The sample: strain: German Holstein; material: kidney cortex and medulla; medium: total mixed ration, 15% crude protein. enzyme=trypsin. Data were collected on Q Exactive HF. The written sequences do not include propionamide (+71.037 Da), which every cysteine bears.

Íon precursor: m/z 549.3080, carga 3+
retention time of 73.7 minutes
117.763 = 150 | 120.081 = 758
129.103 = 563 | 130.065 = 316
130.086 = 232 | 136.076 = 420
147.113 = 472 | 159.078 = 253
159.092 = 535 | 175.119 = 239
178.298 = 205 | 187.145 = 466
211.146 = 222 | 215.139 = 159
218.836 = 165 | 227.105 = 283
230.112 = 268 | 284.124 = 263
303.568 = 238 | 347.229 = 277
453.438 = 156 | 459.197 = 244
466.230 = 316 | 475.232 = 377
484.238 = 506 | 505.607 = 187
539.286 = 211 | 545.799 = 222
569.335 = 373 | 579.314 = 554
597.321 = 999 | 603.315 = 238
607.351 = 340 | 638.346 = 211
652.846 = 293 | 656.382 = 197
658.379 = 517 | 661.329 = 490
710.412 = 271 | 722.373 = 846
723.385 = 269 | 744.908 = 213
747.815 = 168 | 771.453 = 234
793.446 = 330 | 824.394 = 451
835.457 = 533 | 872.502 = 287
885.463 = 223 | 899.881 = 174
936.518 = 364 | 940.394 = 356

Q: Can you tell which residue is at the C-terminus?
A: Lysine [K].

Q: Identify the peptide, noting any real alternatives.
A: IPEGSILTLDM[Oxidation]LTVK
Certainty: 0.99

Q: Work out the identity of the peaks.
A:
| m/z | ion |
|---|---|
| 129.103 | y1-H2O |
| 130.086 | y1-NH3 |
| 147.113 | y1 |
| 211.146 | b2 |
| 284.124 | int PEG |
| 347.229 | y3 |
| 466.230 | b5-H2O |
| 484.238 | b5 |
| 579.314 | b6-H2O |
| 597.321 | b6 |
| 607.351 | y5 |
| 658.379 | y6-CH4SO |
| 710.412 | b7 |
| 722.373 | y6 |
| 793.446 | b8-H2O |
| 835.457 | y7 |
| 936.518 | y8 |

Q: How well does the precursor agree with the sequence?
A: Theory gives m/z 549.3075; the error is then +0.8 ppm.

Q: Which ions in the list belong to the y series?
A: y1, y3, y5, y6, y7 and y8.

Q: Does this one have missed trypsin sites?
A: No missed cleavages.